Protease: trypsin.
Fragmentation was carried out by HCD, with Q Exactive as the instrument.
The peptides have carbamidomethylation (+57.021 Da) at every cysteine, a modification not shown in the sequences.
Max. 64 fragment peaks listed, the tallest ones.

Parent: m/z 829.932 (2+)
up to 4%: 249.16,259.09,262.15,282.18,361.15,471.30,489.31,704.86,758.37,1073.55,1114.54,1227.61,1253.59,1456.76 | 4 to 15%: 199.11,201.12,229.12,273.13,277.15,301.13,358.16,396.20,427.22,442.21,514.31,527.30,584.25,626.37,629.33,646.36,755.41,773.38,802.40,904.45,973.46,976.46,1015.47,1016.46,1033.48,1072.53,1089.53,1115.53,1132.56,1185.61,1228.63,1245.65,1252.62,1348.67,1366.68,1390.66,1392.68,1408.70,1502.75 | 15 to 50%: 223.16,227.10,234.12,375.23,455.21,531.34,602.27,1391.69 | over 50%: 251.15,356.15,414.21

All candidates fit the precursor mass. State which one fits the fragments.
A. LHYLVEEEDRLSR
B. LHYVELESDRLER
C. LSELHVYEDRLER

A, which is LHYLVEEEDRLSR.

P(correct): 99%
Ions assigned: {"internal LS": 201.12, "a2": 223.16, "internal VE": 229.12, "internal YL-CO": 249.16, "b2": 251.15, "internal EE": 259.09, "y2": 262.15, "internal HY-CO": 273.13, "internal YL": 277.15, "internal HY": 301.13, "internal VEE": 358.16, "y3": 375.23, "b3-H2O": 396.20, "b3": 414.21, "y4-NH3": 514.31, "b4": 527.30, "y4": 531.34, "b5": 626.37, "y5-NH3": 629.33, "y5": 646.36, "y11++": 704.86, "b6": 755.41, "y6-NH3": 758.37, "y12++": 773.38, "y7": 904.45, "y8-NH3": 1016.46, "y8": 1033.48, "y9-H2O": 1114.54, "y9-NH3": 1115.53, "y9": 1132.56, "y10-NH3": 1228.63, "y10": 1245.65, "y11-NH3": 1391.69, "y11": 1408.70}